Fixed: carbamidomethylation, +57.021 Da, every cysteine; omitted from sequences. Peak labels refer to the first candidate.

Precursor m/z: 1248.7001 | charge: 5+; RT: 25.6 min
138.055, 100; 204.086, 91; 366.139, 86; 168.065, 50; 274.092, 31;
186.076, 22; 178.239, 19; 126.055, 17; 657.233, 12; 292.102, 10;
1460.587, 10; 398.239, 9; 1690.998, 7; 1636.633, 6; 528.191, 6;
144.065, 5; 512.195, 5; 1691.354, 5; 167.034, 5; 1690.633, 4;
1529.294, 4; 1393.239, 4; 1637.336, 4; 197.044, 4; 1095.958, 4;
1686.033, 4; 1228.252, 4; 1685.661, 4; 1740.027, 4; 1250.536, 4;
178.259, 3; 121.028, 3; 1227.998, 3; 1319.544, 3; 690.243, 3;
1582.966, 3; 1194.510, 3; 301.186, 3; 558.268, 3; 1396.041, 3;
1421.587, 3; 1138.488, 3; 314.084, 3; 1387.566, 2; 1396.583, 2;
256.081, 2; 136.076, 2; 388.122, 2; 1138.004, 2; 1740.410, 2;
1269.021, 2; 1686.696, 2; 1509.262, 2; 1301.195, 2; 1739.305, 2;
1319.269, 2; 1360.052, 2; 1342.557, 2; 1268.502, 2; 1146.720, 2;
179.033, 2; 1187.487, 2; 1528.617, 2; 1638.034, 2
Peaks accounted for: no assignments
Best candidate: no peptide assigned
Precursor neutral mass: 6238.464 Da

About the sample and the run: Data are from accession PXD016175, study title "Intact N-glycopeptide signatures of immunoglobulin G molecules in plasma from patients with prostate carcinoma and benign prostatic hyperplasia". Taxonomy: Homo sapiens. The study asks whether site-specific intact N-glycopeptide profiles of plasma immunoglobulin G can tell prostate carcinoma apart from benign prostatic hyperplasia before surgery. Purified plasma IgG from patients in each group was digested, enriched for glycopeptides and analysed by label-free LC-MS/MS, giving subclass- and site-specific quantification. Sample conditions: material: blood plasma, purified IgG; clinical group: prostate carcinoma; extract: HILIC N-glycopeptide enrichment. Enzymatic digestion was performed using trypsin. The fragmentation method was HCD, and the measurements were made on Orbitrap Fusion Lumos.